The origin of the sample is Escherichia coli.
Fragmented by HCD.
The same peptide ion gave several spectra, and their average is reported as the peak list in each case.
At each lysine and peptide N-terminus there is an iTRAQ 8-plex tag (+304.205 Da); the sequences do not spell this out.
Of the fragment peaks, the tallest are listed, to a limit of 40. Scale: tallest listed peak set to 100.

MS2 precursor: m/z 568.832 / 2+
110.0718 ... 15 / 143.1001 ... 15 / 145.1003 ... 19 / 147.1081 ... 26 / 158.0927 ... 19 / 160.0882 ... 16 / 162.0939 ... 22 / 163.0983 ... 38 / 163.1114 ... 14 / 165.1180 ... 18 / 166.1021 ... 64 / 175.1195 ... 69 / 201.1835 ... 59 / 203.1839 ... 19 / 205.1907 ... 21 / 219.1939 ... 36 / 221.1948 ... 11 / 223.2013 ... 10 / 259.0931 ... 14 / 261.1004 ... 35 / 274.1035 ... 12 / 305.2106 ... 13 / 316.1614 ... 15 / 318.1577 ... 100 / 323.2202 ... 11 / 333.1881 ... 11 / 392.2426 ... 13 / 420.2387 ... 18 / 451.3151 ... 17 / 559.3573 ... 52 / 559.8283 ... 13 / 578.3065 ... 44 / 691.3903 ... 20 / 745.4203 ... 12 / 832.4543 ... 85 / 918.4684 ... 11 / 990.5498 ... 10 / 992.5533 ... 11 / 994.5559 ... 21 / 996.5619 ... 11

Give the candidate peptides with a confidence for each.
1) SADIISAR - 99%

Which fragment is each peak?
158.0927 (y1-NH3) | 175.1195 (y1) | 305.2106 (intact tag) | 316.1614 (y3-NH3) | 333.1881 (y3) | 392.2426 (b1) | 559.3573 (y5) | 559.8283 (precursor-H2O++) | 578.3065 (b3) | 691.3903 (b4) | 745.4203 (y7)